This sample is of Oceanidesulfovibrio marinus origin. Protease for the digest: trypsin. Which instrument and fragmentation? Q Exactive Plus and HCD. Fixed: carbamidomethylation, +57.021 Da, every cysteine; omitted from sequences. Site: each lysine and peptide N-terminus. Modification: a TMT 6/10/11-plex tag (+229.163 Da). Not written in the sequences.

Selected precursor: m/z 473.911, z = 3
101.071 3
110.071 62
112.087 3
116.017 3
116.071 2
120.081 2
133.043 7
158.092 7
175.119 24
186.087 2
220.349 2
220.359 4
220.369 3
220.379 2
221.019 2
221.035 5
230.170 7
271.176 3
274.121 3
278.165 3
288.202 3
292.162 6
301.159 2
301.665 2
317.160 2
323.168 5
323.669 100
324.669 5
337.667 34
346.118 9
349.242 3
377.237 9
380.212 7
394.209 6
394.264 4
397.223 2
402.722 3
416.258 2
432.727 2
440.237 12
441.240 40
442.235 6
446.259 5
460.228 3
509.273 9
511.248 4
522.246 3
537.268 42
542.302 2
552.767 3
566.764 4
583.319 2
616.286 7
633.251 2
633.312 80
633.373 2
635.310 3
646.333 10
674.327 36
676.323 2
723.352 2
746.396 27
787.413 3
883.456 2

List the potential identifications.
- FCHLCGQLR | 0.99

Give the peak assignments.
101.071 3 imm. Q
110.071 62 imm. H
112.087 3 imm. R-NH3
116.017 3 n/a
116.071 2 n/a
120.081 2 imm. F
133.043 7 imm. C(cam)
158.092 7 y1-NH3
175.119 24 y1
186.087 2 internal GQ
220.349 2 n/a
220.359 4 n/a
220.369 3 n/a
220.379 2 n/a
221.019 2 n/a
221.035 5 n/a
230.170 7 tag ion
271.176 3 y2-NH3
274.121 3 internal LC
278.165 3 n/a
288.202 3 y2
292.162 6 n/a
301.159 2 n/a
301.665 2 n/a
317.160 2 y5++
323.168 5 n/a
323.669 100 n/a
324.669 5 n/a
337.667 34 b3++
346.118 9 internal CGQ
349.242 3 a1
377.237 9 b1
380.212 7 n/a
394.209 6 b4++
394.264 4 n/a
397.223 2 n/a
402.722 3 n/a
416.258 2 y3
432.727 2 n/a
440.237 12 n/a
441.240 40 n/a
442.235 6 y7++
446.259 5 n/a
460.228 3 n/a
509.273 9 a2
511.248 4 n/a
522.246 3 y8++
537.268 42 b2
542.302 2 n/a
552.767 3 n/a
566.764 4 b7++
583.319 2 n/a
616.286 7 y5-NH3
633.251 2 n/a
633.312 80 y5
633.373 2 n/a
635.310 3 n/a
646.333 10 a3
674.327 36 b3
676.323 2 n/a
723.352 2 n/a
746.396 27 y6
787.413 3 b4
883.456 2 y7

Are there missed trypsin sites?
Zero missed sites.